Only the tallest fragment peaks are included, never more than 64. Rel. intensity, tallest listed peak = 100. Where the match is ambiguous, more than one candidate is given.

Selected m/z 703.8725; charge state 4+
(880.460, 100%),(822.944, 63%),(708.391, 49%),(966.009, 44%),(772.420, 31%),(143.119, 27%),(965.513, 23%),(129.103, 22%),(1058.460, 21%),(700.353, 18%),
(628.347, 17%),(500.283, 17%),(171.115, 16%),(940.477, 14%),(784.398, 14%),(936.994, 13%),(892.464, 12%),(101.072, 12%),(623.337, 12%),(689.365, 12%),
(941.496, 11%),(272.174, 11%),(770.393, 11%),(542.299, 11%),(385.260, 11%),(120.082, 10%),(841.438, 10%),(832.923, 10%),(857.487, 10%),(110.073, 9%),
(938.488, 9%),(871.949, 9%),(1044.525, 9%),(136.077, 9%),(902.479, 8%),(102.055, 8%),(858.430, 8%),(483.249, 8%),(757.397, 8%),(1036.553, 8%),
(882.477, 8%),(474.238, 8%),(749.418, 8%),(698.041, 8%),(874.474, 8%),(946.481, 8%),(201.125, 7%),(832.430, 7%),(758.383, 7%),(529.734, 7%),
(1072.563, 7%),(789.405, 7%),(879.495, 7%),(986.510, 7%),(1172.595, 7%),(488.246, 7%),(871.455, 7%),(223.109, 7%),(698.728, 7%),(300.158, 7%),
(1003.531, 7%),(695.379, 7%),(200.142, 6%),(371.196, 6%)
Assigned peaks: immonium Q (101.07) | immonium E (102.06) | immonium Y (136.08) | a2 (143.12) | b2 (171.12) | y2 (272.17) | internal-ADL (300.16) | internal-ADLA (371.20) | y3 (385.26) | y4-NH3 (483.25) | y12³⁺ (488.25) | y4 (500.28) | y5 (628.35) | y6 (757.40) | b8 (784.40) | y14-H2O²⁺ (822.94) | y7 (858.43) | y15-H2O²⁺ (871.46) | y15-NH3²⁺ (871.95) | y15²⁺ (880.46) | y16²⁺ (936.99) | b10 (940.48) | y17²⁺ (965.51) | y17²⁺ isotope (966.01) | b11-NH3 (1036.55) | y19²⁺ (1072.56)
Shortlist:
1. AVADLAQDVGIPSLRDYGITEQDIPR | 99%
Theoretical neutral mass: 2811.4403 Da
Mass error: +7.3 ppm
Intensity explained: 53%
Bond coverage: 13 of 25
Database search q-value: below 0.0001
Protein: Alcohol dehydrogenase (DEACI_1273, A0A8S0X475)
Protein positions: 335-360
Taxon: Acididesulfobacillus acetoxydans

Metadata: Source species: Acididesulfobacillus acetoxydans. Sample details: strain: DSM 29876; material: cells; medium: anoxic basal medium with glycerol and yeast extract; time: mid-exponential phase; treatment: sulfate as electron acceptor (20 mM sulfate). The proteins were cleaved with trypsin. Fragmentation by HCD; spectra measured on Orbitrap Exploris 480.